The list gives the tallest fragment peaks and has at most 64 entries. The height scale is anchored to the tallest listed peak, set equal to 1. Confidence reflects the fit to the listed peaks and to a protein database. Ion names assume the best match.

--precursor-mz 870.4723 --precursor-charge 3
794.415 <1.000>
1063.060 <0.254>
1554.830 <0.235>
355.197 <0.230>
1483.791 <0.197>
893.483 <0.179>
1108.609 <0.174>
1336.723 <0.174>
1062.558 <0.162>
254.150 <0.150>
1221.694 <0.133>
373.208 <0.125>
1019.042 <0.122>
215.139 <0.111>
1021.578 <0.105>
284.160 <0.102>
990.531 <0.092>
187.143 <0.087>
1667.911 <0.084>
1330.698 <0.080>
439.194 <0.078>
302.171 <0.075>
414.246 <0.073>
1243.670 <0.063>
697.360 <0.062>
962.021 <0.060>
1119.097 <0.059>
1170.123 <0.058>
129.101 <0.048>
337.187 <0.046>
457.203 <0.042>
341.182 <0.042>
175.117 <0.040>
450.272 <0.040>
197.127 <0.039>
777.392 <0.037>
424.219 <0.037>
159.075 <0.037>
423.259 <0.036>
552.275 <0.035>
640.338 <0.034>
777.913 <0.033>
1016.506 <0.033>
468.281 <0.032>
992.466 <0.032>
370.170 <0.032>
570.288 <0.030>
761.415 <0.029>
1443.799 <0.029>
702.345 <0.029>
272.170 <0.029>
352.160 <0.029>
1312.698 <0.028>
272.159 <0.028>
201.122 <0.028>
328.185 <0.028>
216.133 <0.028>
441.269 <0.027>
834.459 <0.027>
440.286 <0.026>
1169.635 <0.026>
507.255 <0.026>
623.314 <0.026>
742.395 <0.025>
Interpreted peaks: b2 159.075, y1 175.117, internal LT-CO 187.143, internal VP 197.127, internal SL 201.122, internal LT 215.139, internal SK 216.133, b3-H2O 254.150, b3 272.159, y2 272.170, internal SLT-H2O 284.160, internal SLT 302.171, b4-H2O 355.197, b4 373.208, y4 414.246, b5-H2O 468.281, y6-NH3 623.314, y6 640.338, y7 697.360, y14^2 742.395, y8-NH3 777.392, y15^2 777.913, y8 794.415, y16^2 834.459, y9 893.483, y19^2 962.021, y20^2 990.531, y21^2 1019.042, y10 1021.578, y22^2 1062.558, y22^2 isotope 1063.060, y11 1108.609, y23^2 1119.097, y12 1221.694, y13 1336.723, y14 1483.791, y15 1554.830, y16 1667.911
Potential peptides: {"ASLTLSGGPSALAFDLSKVPGPEAAPR": "99%"}
Elemental formula: C116H189N31O37
Precursor error: +3.4 ppm
Protein match: Protein PAXX (PAXX, Q9BUH6)
Residues: 94-120
Order not shown by the fragments: A1-S2, P9-A11, P22-E23

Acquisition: The sample under study is from Homo sapiens. The sample: clinical group: histologically normal; time: adult; material: natural killer cells; extract: basic reversed-phase peptide fractionation; method: basic reversed-phase fractionation, LTQ Orbitrap Elite; fraction: 26. Proteins were proteolysed with trypsin. The data were collected using HCD fragmentation.